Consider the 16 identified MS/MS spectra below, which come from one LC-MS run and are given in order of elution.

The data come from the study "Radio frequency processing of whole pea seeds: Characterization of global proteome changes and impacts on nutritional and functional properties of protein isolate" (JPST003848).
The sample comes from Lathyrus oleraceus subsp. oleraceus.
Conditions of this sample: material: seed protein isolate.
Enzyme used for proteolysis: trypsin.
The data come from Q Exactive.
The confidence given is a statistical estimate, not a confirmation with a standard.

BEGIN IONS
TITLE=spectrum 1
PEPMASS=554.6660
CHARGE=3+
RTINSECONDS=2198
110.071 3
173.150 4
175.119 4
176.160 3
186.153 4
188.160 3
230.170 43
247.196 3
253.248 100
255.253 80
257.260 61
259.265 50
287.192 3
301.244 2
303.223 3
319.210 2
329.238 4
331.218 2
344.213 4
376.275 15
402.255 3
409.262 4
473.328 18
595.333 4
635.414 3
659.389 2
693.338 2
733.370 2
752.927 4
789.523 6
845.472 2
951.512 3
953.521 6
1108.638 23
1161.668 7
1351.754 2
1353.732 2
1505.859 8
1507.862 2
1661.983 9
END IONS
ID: [TMT6plex]-TK[TMT6plex]EWGEPK[TMT6plex] (high)
Bonds covered: 5 of 7
Fragment assignments:
230.170  cleaved tag
303.223  a(1)
331.218  b(1)
376.275  y(1)
409.262  b(3)²⁺
473.328  y(2)
595.333  b(6)²⁺
659.389  y(4)
789.523  a(3)
845.472  y(5)
1661.983  parent

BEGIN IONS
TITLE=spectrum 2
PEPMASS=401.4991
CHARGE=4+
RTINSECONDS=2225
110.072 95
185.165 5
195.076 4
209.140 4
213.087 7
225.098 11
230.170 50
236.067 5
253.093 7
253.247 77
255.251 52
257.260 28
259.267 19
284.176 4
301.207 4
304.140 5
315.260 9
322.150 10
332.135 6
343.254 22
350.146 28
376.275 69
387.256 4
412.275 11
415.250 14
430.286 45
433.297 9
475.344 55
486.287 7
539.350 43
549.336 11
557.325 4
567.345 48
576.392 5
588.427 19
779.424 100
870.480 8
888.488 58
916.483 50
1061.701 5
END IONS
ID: [TMT6plex]-LSHPDHVLVK[TMT6plex] (very high)
Bonds covered: 8 of 9
Fragment assignments:
110.072  immonium H
213.087  int. PD
225.098  int. SH
230.170  cleaved tag
253.093  int. DH
284.176  b(3)²⁺
304.140  int. SHP-H2O
315.260  a(1)
322.150  int. SHP
343.254  b(1)
350.146  int. HPD
376.275  y(1)
412.275  b(2)-H2O
430.286  b(2)
475.344  y(2)
539.350  a(3)
549.336  b(3)-H2O
567.345  b(3)
588.427  y(3)
779.424  b(5)
888.488  a(6)
916.483  b(6)

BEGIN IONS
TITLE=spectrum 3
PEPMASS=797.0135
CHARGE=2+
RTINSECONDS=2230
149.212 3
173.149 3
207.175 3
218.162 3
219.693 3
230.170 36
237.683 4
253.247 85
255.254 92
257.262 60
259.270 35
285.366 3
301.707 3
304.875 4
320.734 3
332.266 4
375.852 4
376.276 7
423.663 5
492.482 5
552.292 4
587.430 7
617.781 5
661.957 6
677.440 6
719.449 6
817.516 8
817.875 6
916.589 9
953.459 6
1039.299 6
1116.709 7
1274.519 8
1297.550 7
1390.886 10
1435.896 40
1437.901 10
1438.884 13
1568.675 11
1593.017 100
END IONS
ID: [TMT6plex]-K[TMT6plex]TEVLSTK[TMT6plex] (high)
Bonds covered: 5 of 7
Fragment assignments:
230.170  cleaved tag
376.276  y(1)
587.430  b(1)
677.440  y(4)
817.516  b(3)
916.589  b(4)
1116.709  b(6)
1593.017  parent

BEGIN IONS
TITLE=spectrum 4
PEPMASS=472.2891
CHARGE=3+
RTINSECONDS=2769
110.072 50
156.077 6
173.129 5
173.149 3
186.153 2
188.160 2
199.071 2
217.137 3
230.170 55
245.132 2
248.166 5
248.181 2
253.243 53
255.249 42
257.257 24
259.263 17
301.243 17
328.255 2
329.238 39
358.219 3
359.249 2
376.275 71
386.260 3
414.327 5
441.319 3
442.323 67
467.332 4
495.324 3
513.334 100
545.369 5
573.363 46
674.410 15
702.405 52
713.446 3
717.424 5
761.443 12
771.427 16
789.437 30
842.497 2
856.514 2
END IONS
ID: [TMT6plex]-VLMESIHK[TMT6plex] (very high)
Bonds covered: 7 of 7
Fragment assignments:
110.072  immonium H
217.137  int. LM-CO
230.170  cleaved tag
245.132  int. LM
301.243  a(1)
329.238  b(1)
359.249  y(1)-NH3
376.275  y(1)
414.327  a(2)
442.323  b(2)
495.324  y(2)-H2O
513.334  y(2)
545.369  a(3)
573.363  b(3)
674.410  a(4)
702.405  b(4)
713.446  y(4)
761.443  a(5)
771.427  b(5)-H2O
789.437  b(5)
842.497  y(5)

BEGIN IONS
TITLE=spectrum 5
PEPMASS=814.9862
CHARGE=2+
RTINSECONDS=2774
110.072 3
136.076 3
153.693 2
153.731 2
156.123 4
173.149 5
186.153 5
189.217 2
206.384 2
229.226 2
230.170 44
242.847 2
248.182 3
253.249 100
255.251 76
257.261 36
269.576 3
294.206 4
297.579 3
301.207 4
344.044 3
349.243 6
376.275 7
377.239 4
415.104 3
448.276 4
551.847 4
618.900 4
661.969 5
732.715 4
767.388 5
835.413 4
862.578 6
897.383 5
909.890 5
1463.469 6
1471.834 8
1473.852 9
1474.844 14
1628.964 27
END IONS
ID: [TMT6plex]-FAGFDK[TMT6plex]EK[TMT6plex] (high)
Bonds covered: 4 of 7
Fragment assignments:
230.170  cleaved tag
349.243  a(1)
376.275  y(1)
377.239  b(1)
448.276  b(2)
767.388  b(5)
862.578  y(3)
1628.964  parent

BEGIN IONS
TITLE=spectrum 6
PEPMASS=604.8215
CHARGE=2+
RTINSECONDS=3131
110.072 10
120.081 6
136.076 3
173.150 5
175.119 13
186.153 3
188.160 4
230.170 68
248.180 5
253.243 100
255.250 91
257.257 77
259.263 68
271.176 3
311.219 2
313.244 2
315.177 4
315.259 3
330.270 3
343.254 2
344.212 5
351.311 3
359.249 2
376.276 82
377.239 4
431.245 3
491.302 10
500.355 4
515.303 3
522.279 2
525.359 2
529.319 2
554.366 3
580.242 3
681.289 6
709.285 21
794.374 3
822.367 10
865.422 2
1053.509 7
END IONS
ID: [+229.1629]-NSC[+45.9877]ELVLR (high)
Fragment assignments:
175.119  y(1)
230.170  cleaved tag
271.176  y(2)-NH3
344.212  b(1)
431.245  b(2)
500.355  y(4)
580.242  b(3)
681.289  a(4)
709.285  b(4)
794.374  a(5)
822.367  b(5)
865.422  y(7)

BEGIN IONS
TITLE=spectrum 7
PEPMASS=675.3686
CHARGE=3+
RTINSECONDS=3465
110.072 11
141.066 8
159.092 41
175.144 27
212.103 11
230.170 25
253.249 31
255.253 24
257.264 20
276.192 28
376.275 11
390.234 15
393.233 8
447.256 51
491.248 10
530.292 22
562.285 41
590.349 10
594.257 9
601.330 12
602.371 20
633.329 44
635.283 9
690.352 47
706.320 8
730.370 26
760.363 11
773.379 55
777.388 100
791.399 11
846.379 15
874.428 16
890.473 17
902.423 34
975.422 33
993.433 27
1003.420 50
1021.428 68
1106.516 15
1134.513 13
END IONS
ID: [TMT6plex]-YHAEFTPLFSPEK[TMT6plex] (high)
Bonds covered: 6 of 12
Fragment assignments:
110.072  immonium H
230.170  cleaved tag
376.275  y(1)
393.233  b(1)
530.292  b(2)
601.330  b(3)
602.371  y(3)
730.370  b(4)

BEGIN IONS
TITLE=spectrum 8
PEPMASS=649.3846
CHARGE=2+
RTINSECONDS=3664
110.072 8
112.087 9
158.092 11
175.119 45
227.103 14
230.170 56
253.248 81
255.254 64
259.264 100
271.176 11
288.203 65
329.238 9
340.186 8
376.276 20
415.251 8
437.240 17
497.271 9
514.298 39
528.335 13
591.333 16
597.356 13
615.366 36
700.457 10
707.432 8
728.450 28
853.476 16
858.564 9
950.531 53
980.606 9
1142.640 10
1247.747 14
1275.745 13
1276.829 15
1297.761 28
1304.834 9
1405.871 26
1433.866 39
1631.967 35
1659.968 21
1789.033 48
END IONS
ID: [TMT6plex]-VFDMSIK[TMT6plex] (high)
Bonds covered: 3 of 6
Fragment assignments:
230.170  cleaved tag
329.238  b(1)
376.276  y(1)
591.333  b(3)
707.432  y(4)
1297.761  parent

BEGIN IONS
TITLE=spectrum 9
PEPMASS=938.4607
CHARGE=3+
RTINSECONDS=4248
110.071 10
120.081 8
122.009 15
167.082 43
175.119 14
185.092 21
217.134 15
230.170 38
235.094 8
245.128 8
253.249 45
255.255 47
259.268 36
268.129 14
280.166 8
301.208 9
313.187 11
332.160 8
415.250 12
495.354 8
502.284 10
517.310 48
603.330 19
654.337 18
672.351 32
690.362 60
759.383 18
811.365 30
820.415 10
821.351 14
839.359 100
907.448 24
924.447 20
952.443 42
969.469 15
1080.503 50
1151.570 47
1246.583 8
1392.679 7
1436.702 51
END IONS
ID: [+229.1629]-ANSTSC[+45.9877]IQPSIPSTPFSSTDATLGR (high)
Fragment assignments:
120.081  immonium F
167.082  int. PS-H2O
175.119  y(1)
185.092  int. PS
217.134  int. PF-CO
230.170  cleaved tag
245.128  int. PF
301.208  b(1)
332.160  int. PFS
415.250  b(2)
502.284  b(3)
517.310  y(5)
603.330  b(4)
672.351  b(5)-H2O
690.362  b(5)
811.365  a(6)
820.415  y(8)
821.351  b(6)-H2O
839.359  b(6)
907.448  y(9)
924.447  a(7)
952.443  b(7)
1080.503  b(8)
1151.570  y(11)
1246.583  b(10)-H2O
1436.702  y(14)

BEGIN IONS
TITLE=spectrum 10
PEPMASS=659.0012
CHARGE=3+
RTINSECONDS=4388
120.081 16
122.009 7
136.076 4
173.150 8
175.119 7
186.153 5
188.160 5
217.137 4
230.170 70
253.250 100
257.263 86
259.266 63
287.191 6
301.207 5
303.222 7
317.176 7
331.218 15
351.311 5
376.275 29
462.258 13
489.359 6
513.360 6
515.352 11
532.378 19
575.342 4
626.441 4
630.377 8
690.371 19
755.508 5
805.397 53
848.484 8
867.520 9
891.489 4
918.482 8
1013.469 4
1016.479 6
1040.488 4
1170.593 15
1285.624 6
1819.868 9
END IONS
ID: [+229.1629]-TMLDDLC[+45.9877]NFDRK[+229.1629] (high)
Fragment assignments:
120.081  immonium F
230.170  cleaved tag
303.222  a(1)
331.218  b(1)
376.275  y(1)
462.258  b(2)
515.352  y(2)-NH3
532.378  y(2)
575.342  b(3)
630.377  y(3)-NH3
690.371  b(4)
805.397  b(5)
891.489  y(5)-NH3
918.482  b(6)
1040.488  y(6)-NH3
1170.593  y(7)
1285.624  y(8)

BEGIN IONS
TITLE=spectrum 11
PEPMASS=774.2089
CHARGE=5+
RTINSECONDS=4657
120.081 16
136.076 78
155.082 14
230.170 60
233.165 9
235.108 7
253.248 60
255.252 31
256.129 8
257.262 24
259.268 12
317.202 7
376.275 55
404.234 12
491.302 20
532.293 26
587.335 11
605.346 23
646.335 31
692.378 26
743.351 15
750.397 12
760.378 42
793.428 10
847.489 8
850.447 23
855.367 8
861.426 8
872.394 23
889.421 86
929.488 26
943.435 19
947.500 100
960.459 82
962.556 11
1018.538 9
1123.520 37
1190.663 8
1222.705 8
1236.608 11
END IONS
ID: [TMT6plex]-SSQNNEAYLFINDK[TMT6plex]YVLLDYAPGTSNDK[TMT6plex] (very high)
Bonds covered: 17 of 27
Fragment assignments:
120.081  immonium F
136.076  immonium Y
155.082  int. PG
230.170  cleaved tag
235.108  int. AY
256.129  int. PGT
317.202  b(1)
376.275  y(1)
404.234  b(2)
491.302  y(2)
532.293  b(3)
587.335  y(3)-H2O
605.346  y(3)
646.335  b(4)
692.378  y(4)
743.351  b(5)-NH3
750.397  int. NDK[TMT6plex]Y
760.378  b(5)
793.428  y(5)
850.447  y(6)
861.426  a(6)
872.394  b(6)-NH3
889.421  b(6)
929.488  y(7)-H2O
943.435  b(7)-NH3
947.500  y(7)
960.459  b(7)
1018.538  y(8)
1123.520  b(8)
1236.608  b(9)

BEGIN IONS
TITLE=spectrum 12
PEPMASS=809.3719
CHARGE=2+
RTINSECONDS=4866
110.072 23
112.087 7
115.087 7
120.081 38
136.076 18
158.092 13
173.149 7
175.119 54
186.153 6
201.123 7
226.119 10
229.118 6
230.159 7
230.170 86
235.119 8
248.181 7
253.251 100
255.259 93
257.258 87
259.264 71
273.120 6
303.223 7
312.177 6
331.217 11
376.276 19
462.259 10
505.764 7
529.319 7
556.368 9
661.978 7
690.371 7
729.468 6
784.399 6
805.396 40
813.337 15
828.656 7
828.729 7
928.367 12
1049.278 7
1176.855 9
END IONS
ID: [+229.1629]-TMLDDLC[+45.9877]NFDR (high)
Fragment assignments:
112.087  immonium R-NH3
120.081  immonium F
158.092  y(1)-NH3
175.119  y(1)
230.170  cleaved tag
273.120  y(2)-NH3
303.223  a(1)
331.217  b(1)
462.259  b(2)
690.371  b(4)
805.396  b(5)
813.337  y(6)
928.367  y(7)

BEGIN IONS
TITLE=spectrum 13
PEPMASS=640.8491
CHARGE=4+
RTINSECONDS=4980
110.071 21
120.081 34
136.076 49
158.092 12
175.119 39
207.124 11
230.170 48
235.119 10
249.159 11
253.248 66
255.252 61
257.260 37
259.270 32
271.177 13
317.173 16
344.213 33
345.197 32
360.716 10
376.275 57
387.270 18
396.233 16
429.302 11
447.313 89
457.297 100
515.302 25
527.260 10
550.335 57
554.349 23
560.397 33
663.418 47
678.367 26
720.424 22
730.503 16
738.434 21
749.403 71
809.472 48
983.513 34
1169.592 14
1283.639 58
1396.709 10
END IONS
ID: [TMT6plex]-NLPPSALGDASNFDAMGLLAK[TMT6plex] (high)
Bonds covered: 9 of 20
Fragment assignments:
120.081  immonium F
230.170  cleaved tag
344.213  b(1)
376.275  y(1)
429.302  a(2)
447.313  y(2)
457.297  b(2)
515.302  y(8)-H2O²⁺
554.349  b(3)
560.397  y(3)
720.424  b(5)-H2O
730.503  y(5)
738.434  b(5)
809.472  b(6)

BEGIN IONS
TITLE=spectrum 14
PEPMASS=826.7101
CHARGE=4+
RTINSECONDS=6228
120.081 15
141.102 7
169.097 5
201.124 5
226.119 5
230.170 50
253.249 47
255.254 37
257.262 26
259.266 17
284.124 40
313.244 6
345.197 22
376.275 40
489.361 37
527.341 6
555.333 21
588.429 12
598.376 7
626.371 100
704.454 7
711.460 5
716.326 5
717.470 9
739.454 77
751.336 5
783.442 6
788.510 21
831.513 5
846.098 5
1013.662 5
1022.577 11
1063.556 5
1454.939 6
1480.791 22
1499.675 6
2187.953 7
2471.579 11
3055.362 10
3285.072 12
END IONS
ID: [+229.1629]-DPLAIPADLGFDEDC[+45.9877]K[+229.1629]IVVAEVIK[+229.1629] (high)
Fragment assignments:
120.081  immonium F
141.102  int. PA-CO
169.097  int. PA
230.170  cleaved tag
284.124  int. PAD
345.197  b(1)
376.275  y(1)
489.361  y(2)
527.341  a(3)
555.333  b(3)
588.429  y(3)
598.376  a(4)
626.371  b(4)
711.460  a(5)
717.470  y(4)
739.454  b(5)
751.336  int. EDC[+45.9877]K[+229.1629]
788.510  y(5)
1022.577  b(8)

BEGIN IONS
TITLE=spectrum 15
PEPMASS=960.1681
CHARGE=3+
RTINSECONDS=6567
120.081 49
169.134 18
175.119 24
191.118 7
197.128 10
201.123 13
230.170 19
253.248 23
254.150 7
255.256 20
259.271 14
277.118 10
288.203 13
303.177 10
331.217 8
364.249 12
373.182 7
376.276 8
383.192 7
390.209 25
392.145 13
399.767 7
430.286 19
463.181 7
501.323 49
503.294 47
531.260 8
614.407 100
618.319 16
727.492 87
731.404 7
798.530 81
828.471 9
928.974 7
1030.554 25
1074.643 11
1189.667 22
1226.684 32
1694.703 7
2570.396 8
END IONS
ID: [+229.1629]-TVALLAFEDISNC[+45.9877]PVGELLDISQR (high)
Fragment assignments:
120.081  immonium F
169.134  int. PV-CO
175.119  y(1)
197.128  int. PV
201.123  int. IS
230.170  cleaved tag
254.150  int. PVG
277.118  int. FE
303.177  y(2)
331.217  b(1)
373.182  y(3)-NH3
383.192  int. PVGE
390.209  y(3)
392.145  int. FED
430.286  b(2)
463.181  int. AFED
501.323  b(3)
503.294  y(4)
614.407  b(4)
618.319  y(5)
727.492  b(5)
731.404  y(6)
798.530  b(6)
1030.554  y(9)
1074.643  b(8)
1189.667  b(9)
1226.684  y(11)

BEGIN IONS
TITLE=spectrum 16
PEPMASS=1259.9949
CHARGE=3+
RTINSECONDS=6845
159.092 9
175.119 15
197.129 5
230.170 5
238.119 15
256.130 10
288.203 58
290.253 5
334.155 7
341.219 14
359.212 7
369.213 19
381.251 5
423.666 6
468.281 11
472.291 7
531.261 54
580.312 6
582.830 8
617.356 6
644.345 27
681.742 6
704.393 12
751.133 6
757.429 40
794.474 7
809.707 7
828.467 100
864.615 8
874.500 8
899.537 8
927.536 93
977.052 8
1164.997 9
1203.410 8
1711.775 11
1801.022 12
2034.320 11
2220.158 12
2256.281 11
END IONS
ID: [TMT6plex]-EGDIIAVPTGIVFWMYNDQDTPVIAVSLTDIR (high)
Bonds covered: 11 of 31
Fragment assignments:
159.092  immonium W
175.119  y(1)
197.129  int. VP
230.170  cleaved tag
238.119  int. PTG-H2O
256.130  int. PTG
288.203  y(2)
334.155  int. FW
359.212  b(1)
369.213  int. AVPT
381.251  int. IAVP
468.281  int. PTGIV
531.261  b(3)
617.356  y(5)
644.345  b(4)
704.393  y(6)
757.429  b(5)
828.467  b(6)
874.500  y(8)
899.537  a(7)
927.536  b(7)